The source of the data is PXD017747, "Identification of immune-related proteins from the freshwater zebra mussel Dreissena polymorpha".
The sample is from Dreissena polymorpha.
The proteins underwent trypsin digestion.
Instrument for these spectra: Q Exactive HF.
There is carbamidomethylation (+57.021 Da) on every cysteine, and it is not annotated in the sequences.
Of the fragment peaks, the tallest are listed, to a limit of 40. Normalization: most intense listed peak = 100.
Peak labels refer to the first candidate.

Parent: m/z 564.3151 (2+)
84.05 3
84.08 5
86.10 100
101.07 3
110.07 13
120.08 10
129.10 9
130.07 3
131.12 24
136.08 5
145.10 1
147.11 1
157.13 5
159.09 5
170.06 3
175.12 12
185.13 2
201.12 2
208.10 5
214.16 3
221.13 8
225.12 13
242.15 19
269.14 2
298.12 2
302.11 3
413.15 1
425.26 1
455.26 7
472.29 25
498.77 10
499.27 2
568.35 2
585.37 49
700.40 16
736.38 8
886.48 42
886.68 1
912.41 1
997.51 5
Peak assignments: 175.12 -> y1 | 472.29 -> y4 | 585.37 -> y5 | 700.40 -> y6 | 886.48 -> y7 | 242.15 -> b2 | 455.26 -> y4-NH3 | 568.35 -> y5-NH3 | 997.51 -> y8-NH3 | 498.77 -> y8-H2O²⁺ | 225.12 -> b2-NH3 | 214.16 -> a2 | 201.12 -> int TV | 302.11 -> int WD | 84.05 -> imm(Q-NH3) | 86.10 -> imm(L/I) | 101.07 -> imm(Q) | 159.09 -> imm(W)
Proposed peptide: IQWDLPTVR
Reliability: firm, 99%
Other contenders: none in contention
Monoisotopic mass: 1126.6135 Da
Precursor mass error: +1.9 ppm
Share of listed intensity explained: 74%
Cleavages seen: 5 of 8
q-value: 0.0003
Stretches of unproven order: I1-Q2, P6-V8